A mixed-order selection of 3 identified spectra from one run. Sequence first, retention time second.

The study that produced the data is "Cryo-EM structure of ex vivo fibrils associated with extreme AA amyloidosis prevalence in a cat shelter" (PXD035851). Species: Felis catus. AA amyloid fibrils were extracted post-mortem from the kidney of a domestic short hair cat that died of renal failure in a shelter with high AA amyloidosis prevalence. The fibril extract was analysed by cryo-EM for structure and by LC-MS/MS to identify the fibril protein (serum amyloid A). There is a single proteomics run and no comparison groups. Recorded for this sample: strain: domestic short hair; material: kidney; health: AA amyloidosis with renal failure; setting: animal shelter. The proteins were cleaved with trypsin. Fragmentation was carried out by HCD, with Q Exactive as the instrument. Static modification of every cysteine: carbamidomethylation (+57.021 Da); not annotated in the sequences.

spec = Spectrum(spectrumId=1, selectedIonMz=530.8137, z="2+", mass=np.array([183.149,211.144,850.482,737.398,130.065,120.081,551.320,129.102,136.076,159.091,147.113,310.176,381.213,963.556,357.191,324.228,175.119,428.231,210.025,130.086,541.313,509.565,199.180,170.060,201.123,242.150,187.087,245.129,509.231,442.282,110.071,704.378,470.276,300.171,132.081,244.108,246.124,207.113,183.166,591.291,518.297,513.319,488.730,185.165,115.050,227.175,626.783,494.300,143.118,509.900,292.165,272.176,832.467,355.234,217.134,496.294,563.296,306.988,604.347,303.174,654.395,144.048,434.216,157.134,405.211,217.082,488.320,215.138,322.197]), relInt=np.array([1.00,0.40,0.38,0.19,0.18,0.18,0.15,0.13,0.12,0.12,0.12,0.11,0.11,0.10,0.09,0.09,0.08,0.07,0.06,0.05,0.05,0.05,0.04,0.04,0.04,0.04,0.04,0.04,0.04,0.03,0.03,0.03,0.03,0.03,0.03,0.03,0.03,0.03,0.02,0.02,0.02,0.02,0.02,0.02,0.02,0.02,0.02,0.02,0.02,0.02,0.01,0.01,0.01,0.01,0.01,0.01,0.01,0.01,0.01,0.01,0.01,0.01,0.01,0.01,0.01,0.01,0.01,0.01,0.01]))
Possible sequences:
1. PILWGLAYK [0.99]
Annotation:
183.149  a2
211.144  b2
850.482  y7
737.398  y6
551.320  y5
129.102  y1-H2O
136.076  Y immonium
159.091  W immonium
147.113  y1
310.176  y2
381.213  y3
357.191  LWG internal
324.228  b3
428.231  WGLA internal
130.086  y1-NH3
199.180  IL-CO internal
242.150  GLA internal
470.276  ILWG internal
300.171  LW internal
244.108  WG internal
227.175  IL internal
494.300  y4
292.165  y2-H2O
272.176  LW-CO internal
405.211  GLAY internal
tR = 60.7 min

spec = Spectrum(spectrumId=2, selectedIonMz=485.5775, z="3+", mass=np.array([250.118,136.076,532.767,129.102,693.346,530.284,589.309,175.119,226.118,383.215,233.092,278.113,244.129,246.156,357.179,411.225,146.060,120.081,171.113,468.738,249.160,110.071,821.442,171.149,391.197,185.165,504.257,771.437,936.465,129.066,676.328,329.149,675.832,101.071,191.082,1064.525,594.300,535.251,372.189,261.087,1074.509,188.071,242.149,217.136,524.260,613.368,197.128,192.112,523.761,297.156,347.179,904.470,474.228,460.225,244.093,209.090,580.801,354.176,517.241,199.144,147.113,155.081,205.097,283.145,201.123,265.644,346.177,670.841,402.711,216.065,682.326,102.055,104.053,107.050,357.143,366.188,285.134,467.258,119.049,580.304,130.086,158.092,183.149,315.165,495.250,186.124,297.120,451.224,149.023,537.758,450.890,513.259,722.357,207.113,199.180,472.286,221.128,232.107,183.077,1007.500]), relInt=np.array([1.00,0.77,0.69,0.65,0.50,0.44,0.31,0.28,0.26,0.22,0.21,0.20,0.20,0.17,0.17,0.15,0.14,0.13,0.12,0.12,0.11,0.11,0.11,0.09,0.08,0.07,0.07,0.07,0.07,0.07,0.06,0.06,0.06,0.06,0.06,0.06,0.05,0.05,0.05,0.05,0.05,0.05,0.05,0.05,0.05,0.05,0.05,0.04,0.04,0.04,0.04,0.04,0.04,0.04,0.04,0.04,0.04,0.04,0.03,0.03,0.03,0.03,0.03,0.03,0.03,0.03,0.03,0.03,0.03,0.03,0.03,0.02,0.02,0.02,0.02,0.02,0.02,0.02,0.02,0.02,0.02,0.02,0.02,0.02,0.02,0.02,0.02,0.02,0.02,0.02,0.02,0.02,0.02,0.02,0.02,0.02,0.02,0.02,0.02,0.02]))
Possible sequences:
1. NYIGADKYFHAR [0.99]
Annotation:
250.118  a2
136.076  Y immonium
532.767  y9(2+)
693.346  y5
530.284  y4
589.309  y10(2+)
175.119  y1
383.215  y3
278.113  b2
244.129  DK internal
246.156  y2
357.179  IGAD internal
411.225  y6(2+)
120.081  F immonium
171.113  IG internal
468.738  y7(2+)
110.071  H immonium
821.442  y6
391.197  b3
504.257  y8(2+)
936.465  y7
129.066  GA internal
101.071  GA-CO internal
1064.525  y9
372.189  GADK internal
261.087  b2-NH3
242.149  IGA internal
524.260  y9-H2O(2+) 13C
192.112  y3(2+)
523.761  y9-H2O(2+)
347.179  y5(2+)
460.225  y7-NH3(2+)
244.093  GAD internal
580.801  y10-NH3(2+)
265.644  y4(2+)
670.841  y11(2+)
402.711  y6-NH3(2+)
366.188  y3-NH3
285.134  FH internal
580.304  y10-H2O(2+)
158.092  y1-NH3
315.165  ADK internal
495.250  y8-H2O(2+)
513.259  y4-NH3
1007.500  y8
tR = 41.1 min

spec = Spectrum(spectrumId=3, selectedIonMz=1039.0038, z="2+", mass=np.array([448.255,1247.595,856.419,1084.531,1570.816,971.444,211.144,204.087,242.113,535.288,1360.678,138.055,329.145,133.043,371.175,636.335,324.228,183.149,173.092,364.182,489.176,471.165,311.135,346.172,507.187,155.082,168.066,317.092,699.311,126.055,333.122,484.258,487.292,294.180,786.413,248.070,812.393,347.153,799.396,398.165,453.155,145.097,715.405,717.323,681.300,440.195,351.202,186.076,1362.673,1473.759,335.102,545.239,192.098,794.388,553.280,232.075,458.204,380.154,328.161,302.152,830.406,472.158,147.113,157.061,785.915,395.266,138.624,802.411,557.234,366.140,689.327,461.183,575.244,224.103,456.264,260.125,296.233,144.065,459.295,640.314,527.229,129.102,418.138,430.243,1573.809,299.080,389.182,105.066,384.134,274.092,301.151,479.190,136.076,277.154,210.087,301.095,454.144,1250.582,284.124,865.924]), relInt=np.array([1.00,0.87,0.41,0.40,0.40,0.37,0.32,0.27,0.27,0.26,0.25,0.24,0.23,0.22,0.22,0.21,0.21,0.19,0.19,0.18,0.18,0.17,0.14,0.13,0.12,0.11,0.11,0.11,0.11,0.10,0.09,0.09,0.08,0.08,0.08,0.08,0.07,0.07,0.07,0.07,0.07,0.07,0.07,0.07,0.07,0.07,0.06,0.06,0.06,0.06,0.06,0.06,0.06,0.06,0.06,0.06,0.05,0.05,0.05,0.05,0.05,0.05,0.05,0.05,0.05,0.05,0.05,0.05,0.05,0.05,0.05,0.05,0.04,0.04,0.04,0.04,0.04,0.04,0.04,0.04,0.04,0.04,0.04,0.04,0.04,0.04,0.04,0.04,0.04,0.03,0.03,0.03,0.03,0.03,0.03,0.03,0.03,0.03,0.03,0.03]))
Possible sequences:
1. ATSSCPLIYLDGYTSPGFK [0.99]
Annotation:
448.255  y4
1247.595  y11
856.419  y8
1084.531  y10
1570.816  y14
971.444  y9
211.144  PL internal
242.113  b3-H2O
535.288  y5
1360.678  y12
329.145  b4-H2O
133.043  C(cam) immonium
371.175  CPL internal
636.335  y6
324.228  PLI internal
183.149  PL-CO internal
173.092  b2
489.176  b5-H2O
507.187  b5
155.082  b2-H2O
317.092  SSC-H2O internal
699.311  b7-H2O
484.258  CPLI internal
487.292  PLIY internal
294.180  y2
786.413  y14(2+) 13C
248.070  SC internal
812.393  b8-H2O
347.153  b4
799.396  y7
145.097  a2
715.405  PLIYLD internal
717.323  b7
351.202  y3
1473.759  y13
335.102  SSC internal
458.204  SCPL internal
302.152  PGF internal
830.406  b8
147.113  y1
785.915  y14(2+)
802.411  a8
689.327  a7
260.125  b3
129.102  y1-H2O
430.243  y4-H2O
389.182  SPGF internal
479.190  a5
136.076  Y immonium
277.154  y2-NH3
865.924  y15(2+)
tR = 62.0 min